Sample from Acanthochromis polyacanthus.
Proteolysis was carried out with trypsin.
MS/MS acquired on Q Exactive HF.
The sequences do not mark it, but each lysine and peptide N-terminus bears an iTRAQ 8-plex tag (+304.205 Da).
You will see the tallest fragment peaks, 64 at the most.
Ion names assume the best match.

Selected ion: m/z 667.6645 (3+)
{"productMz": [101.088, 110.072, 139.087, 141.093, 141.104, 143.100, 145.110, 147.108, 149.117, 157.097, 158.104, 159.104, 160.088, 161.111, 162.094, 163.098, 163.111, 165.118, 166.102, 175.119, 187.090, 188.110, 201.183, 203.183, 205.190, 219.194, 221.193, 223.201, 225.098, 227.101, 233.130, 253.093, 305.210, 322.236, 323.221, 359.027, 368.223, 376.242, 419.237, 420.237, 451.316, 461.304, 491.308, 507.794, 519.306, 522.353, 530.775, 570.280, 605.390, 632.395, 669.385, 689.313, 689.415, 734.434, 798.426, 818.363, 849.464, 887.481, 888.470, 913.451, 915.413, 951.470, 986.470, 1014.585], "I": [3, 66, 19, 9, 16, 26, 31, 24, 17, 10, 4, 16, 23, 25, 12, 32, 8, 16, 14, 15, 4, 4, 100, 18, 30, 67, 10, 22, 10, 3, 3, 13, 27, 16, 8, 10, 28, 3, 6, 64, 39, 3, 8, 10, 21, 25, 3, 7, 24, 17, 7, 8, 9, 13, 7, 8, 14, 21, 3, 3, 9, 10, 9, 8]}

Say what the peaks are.
y1 +K (451.316) | y2 +A (522.353) | y3 +M[Oxidation] (669.385) | y4 +E (798.426) | y5 +D (913.451) | b1 +D (420.237) | b2 +V (519.306) | b3 +L (632.395) | b4 +G (689.415) | b6 +M[Oxidation]D (951.470) | y3-CH4SO (605.390) | y4-CH4SO (734.434) | a2 (491.308) | immonium H (110.072) | whole tag (305.210)

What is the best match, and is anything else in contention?
DVLGM[Oxidation]DHDEM[Oxidation]AK (secure, 99%)
Likely interfering peptide: RVEPLDAPEGSSPGER (3+), giving y1 (175.119) | y7 (689.313) | y8 (818.363) | y9 (915.413) | b6 (1014.585)